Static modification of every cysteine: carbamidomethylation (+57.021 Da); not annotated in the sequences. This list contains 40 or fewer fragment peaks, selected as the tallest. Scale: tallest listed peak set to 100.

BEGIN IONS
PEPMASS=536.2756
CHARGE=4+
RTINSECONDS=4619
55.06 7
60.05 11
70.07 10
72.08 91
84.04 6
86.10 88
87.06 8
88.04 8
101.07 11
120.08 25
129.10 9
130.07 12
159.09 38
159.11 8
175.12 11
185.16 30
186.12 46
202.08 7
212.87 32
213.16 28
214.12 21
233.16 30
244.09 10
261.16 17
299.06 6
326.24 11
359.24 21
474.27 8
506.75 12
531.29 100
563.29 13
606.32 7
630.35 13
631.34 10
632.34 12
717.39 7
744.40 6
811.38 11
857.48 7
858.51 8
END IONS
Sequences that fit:
#1 KAHYAQGQQLWNSVGDALR (probable, 90%)
Modifications: none
Precursor mass error: -1.6 ppm
Cleavages seen: 8 of 18
Source protein: GST N-terminal domain-containing protein (CNAG_00139, J9VG04)
Position in protein: 181-199
Neutral mass: 2141.073 Da
Residues the ladder does not order: K1-Q9, W11-N12, A17-L18
Peak annotations: 531.29 (y5+), 72.08 (imm V), 86.10 (imm L/I), 159.09 (imm W), 359.24 (y3+), 630.35 (y6+), 563.29 (b10++), 506.75 (b9++), 101.07 (imm Q), 60.05 (imm S), 175.12 (y1+), 244.09 (int(GDA)), 87.06 (imm N), 474.27 (y4+), 88.04 (imm D), 202.08 (int(NS)), 717.39 (y7+), 84.04 (imm Q-NH3)

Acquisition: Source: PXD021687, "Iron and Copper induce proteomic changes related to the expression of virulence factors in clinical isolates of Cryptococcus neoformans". Sample: Cryptococcus neoformans VNI. Sample details: strain: clinical isolate 2807 (VNI); material: cytoplasmic protein extract of yeast cells; medium: minimal medium. The protease used was trypsin. Spectrometer: Q Exactive HF.